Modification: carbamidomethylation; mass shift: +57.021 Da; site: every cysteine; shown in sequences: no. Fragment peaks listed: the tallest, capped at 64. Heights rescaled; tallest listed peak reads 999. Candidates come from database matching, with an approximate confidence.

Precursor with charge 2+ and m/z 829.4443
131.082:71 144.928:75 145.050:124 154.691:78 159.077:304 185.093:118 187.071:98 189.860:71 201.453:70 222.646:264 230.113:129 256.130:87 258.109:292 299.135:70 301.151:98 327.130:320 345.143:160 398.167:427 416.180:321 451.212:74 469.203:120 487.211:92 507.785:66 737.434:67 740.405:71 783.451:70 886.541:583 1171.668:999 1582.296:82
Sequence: SAADAAPSTPPFLATLK
P(correct): 90%
Modifications: none
Precursor error: +1.1 ppm
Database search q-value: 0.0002
Species: Verticillium dahliae
Observed mass: 1656.874 Da
Peak assignments: 131.08 -> a2 | 159.08 -> b2 | 185.09 -> PS internal | 187.07 -> AD internal | 230.11 -> b3 | 256.13 -> APS internal | 258.11 -> AAD internal | 327.13 -> b4-H2O | 345.14 -> b4 | 398.17 -> b5-H2O | 416.18 -> b5 | 469.20 -> b6-H2O | 487.21 -> b6 | 886.54 -> y8 | 1171.67 -> y11

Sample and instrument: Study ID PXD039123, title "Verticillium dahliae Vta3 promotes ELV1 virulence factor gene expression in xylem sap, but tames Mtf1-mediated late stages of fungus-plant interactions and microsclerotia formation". Taxon: Verticillium dahliae JR2. The sample: strain: JR2; material: mycelium; medium: potato dextrose medium; time: 5 days growth; extract: GFP-Trap pull-down eluate. Digested with trypsin. Acquired on Q Exactive HF. Multiply charged fragments may be listed at their singly charged m/z, since the data were charge-deconvoluted.